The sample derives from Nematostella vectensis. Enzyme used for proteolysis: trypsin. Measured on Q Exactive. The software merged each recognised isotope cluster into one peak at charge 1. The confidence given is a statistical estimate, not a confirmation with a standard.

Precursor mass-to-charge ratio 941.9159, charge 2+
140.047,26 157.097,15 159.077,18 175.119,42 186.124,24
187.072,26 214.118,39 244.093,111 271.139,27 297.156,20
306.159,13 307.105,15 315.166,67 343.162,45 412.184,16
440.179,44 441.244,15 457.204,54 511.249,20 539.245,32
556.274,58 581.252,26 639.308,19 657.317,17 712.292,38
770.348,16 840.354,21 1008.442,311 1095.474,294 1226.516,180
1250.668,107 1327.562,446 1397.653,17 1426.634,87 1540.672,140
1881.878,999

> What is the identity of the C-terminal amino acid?
R = arginine.

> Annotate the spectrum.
{"175.119": "y(1)", "306.159": "y(2)", "581.252": "y(5)", "712.292": "y(6)", "840.354": "y(7)", "1008.442": "y(9)", "1095.474": "y(10)", "1226.516": "y(11)", "1327.562": "y(12)", "1426.634": "y(13)", "1540.672": "y(14)", "187.072": "b(2)", "244.093": "b(3)", "343.162": "b(4)", "457.204": "b(5)", "556.274": "b(6)", "657.317": "b(7)", "440.179": "b(5)-NH3", "539.245": "b(6)-NH3", "639.308": "b(7)-H2O", "770.348": "b(8)-H2O", "159.077": "a(2)", "315.166": "a(4)", "157.097": "int(GV)", "186.124": "int(VN-CO)", "214.118": "int(VN)", "271.139": "int(GVN)", "297.156": "int(PAQ)"}

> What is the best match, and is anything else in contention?
DAGVNVTMSPAQMGSMMR - 99%

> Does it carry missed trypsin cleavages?
No.